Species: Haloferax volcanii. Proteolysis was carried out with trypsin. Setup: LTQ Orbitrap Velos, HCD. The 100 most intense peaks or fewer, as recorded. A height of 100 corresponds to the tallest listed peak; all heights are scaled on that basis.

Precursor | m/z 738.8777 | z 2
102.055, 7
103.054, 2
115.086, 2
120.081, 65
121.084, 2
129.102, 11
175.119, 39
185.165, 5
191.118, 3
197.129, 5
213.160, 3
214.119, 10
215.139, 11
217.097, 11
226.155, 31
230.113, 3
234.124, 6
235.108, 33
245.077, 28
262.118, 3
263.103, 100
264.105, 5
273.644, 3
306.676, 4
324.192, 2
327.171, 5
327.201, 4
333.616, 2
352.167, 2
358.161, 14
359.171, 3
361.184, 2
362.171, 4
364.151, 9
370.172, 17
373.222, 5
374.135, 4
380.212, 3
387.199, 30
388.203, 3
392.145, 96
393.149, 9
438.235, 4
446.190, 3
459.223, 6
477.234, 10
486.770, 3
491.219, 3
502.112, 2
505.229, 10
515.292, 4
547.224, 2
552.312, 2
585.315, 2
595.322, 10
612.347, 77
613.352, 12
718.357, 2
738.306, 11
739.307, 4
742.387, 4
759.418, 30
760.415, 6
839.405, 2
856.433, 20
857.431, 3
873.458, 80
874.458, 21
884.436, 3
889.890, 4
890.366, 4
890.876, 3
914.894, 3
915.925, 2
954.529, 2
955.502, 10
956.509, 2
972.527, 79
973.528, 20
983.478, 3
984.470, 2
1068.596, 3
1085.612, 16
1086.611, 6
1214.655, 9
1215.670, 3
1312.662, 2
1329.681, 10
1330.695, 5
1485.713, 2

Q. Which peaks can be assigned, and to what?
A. Imm-E (102.055), Imm-F (120.081), Imm-F+i (121.084), y1 (175.119), internal-IV-CO (185.165), internal-IV (213.160), internal-VN (214.119), internal-PK (226.155), internal-NF-CO (234.124), a2 (235.108), internal-DE (245.077), internal-NF (262.118), b2 (263.103), b2+i (264.105), internal-IVN (327.201), internal-DEI (358.161), internal-NFP (359.171), internal-VNF (361.184), a3 (364.151), y3-NH3 (370.172), internal-FPK (373.222), b3-H2O (374.135), y6²⁺ (380.212), y3 (387.199), y3+i (388.203), b3 (392.145), b3+i (393.149), internal-PKPD (438.235), a4 (477.234), y8²⁺ (486.770), b4 (505.229), y4 (515.292), y5-NH3 (595.322), y5 (612.347), y5+i (613.352), y6-NH3 (742.387), y6 (759.418), y6+i (760.415), y7-NH3 (856.433), y7-NH3+i (857.431), y7 (873.458), y7+i (874.458), y8-NH3 (955.502), y8-NH3+i (956.509), y8 (972.527), y8+i (973.528), y9 (1085.612), y9+i (1086.611), y10 (1214.655), y11-NH3 (1312.662), y11 (1329.681), y11+i (1330.695)

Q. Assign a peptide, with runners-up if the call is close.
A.
- FDEIVNFPKPDR: 0.99

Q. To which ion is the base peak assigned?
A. The signal at m/z 263.103 is annotated b2: the first 2 residues (FD), charge 1+.